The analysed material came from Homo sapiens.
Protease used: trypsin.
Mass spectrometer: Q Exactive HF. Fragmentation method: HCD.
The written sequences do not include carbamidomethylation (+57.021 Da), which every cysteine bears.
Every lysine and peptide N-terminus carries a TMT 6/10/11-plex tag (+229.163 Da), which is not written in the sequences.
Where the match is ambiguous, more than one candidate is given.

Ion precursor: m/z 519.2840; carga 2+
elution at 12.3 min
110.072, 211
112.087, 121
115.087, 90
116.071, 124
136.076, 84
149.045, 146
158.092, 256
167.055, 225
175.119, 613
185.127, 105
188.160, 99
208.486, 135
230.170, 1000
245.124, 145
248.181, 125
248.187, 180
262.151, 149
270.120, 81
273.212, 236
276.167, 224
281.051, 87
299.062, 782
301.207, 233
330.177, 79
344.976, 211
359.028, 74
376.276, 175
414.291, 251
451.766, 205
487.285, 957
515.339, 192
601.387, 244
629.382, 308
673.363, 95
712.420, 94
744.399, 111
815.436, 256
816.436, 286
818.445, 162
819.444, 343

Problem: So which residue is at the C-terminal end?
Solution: The residue is arginine (R).

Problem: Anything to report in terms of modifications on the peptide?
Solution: Yes (oxidation on M5).

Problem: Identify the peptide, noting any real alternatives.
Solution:
- ALTNM(ox)SR - confident

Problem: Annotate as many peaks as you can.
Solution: y1 = 175.119; y2 = 262.151; b1 = 301.207; b2 = 414.291; b3 = 515.339; b4 = 629.382; y1-NH3 = 158.092; y2-NH3 = 245.124; y6-CH4SO = 673.363; b5-CH4SO = 712.420; a1 = 273.212; a4 = 601.387; precursor-CH4SO^2 = 487.285; Imm-R-NH3 = 112.087; intact tag = 230.170